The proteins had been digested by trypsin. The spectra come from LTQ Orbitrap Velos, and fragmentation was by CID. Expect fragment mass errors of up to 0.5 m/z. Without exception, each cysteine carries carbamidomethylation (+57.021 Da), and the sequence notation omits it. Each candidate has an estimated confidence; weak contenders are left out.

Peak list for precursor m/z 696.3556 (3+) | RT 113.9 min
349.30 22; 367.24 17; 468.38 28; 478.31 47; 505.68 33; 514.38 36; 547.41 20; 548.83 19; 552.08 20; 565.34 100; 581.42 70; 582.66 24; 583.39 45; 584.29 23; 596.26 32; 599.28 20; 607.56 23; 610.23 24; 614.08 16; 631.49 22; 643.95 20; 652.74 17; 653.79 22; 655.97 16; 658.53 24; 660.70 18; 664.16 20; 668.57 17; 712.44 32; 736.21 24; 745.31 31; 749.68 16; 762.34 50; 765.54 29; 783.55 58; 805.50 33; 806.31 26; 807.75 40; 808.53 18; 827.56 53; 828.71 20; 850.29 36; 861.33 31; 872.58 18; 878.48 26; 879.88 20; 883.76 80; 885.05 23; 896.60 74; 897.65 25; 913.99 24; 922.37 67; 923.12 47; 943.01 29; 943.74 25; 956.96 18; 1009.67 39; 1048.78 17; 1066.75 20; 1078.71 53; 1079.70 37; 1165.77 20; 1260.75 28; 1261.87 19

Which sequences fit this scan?
ELQDIIAILGVDELSESDK
Estimated probability: 90%

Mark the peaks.
y3 at 349.30, b4-H2O at 468.38, y4 at 478.31, b9 2+ at 505.68, y5 at 565.34, b5-H2O at 581.42, b11 2+ at 583.39, y11 2+ at 596.26, b5 at 599.28, y12-H2O 2+ at 643.95, b6 at 712.44, y14 2+ at 745.31, b14 2+ at 762.34, b7-H2O at 765.54, b7 at 783.55, b15 2+ at 805.50, b8-H2O at 878.48, b8 at 896.60, b8 isotope at 897.65, y8 at 922.37, b9 at 1009.67, b10 at 1066.75, y10 at 1078.71, y10 isotope at 1079.70, b11 at 1165.77